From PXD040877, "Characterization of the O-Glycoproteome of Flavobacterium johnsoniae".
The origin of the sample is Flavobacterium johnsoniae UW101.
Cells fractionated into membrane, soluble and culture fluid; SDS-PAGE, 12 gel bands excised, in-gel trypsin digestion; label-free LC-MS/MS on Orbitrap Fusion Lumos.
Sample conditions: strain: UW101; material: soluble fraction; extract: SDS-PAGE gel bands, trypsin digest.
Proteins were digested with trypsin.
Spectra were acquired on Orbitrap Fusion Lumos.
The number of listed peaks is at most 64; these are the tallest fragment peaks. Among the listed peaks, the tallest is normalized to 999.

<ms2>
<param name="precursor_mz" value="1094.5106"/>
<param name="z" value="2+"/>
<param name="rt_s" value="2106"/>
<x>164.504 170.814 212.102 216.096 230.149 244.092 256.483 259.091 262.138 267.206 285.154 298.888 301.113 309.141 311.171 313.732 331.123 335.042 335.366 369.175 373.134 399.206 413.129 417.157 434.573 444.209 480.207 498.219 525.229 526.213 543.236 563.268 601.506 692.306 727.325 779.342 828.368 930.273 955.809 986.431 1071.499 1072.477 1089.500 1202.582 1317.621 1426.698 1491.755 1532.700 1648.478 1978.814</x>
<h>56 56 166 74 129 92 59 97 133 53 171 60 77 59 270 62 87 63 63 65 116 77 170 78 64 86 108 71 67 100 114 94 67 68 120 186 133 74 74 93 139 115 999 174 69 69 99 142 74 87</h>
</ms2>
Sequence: LGNEELTNDIPNVSEEATKD
Certainty: almost certain
Modifications: none
Precursor error: -5.1 ppm
Intensity explained: 68%
Backbone bonds with an ion: 10 of 19
Protein: DNA-directed RNA polymerase subunit beta (rpoB, A5FIJ3)
Measured neutral mass: 2187.007 Da
Specificity: one end was not made by the enzyme
Order not fixed by the main ion series: L1-N3, T7-N8, P11-V13, E16-T18, K19-D20
Assigned peaks: y2 at 262.138, y5 at 563.268, y6 at 692.306, y7 at 779.342, y10 at 1089.500, y11 at 1202.582, y12 at 1317.621, y14 at 1532.700, b3 at 285.154, b5 at 543.236, b9 at 986.431, y10-18 at 1071.499, y10-17 at 1072.477, b5-18 at 525.229, b5-17 at 526.213, internal-PN at 212.102, internal-TN at 216.096, internal-TK at 230.149, internal-NE at 244.092, internal-EE at 259.091, internal-GNE at 301.113, internal-PNV at 311.171, internal-TND at 331.123, internal-NEE at 373.134, internal-SEEA at 417.157, internal-LTND at 444.209